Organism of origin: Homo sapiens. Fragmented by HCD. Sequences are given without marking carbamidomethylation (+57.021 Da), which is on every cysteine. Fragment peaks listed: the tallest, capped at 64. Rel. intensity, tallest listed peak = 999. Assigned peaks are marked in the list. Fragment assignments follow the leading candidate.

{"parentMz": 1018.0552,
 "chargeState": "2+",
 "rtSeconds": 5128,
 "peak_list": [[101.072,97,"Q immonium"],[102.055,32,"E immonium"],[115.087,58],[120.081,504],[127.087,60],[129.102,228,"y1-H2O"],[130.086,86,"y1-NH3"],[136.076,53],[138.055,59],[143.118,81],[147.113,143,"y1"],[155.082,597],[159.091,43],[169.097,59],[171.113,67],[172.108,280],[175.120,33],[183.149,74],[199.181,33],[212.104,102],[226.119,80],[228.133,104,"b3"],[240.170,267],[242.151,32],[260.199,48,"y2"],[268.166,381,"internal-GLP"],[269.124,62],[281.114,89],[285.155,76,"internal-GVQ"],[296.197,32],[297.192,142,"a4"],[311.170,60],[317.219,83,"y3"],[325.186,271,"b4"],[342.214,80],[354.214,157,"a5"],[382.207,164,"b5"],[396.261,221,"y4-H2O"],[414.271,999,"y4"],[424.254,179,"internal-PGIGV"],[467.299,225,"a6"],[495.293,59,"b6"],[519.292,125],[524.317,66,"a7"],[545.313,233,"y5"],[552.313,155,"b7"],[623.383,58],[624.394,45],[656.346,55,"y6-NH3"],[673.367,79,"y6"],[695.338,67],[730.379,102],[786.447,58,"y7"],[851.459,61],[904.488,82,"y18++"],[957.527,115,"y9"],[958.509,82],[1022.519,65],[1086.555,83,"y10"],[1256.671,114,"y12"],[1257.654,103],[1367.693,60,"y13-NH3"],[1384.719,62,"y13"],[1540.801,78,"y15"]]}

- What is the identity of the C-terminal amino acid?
  Lysine [K].

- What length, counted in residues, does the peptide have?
  Its length is 21 residues.

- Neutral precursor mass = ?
  2034.096 Da; that is (m/z − 1.00728) times 2.

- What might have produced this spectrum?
  GGLPGIGVQGLEGNLQMPGIK
Estimated probability: 99%
Other candidates: n/a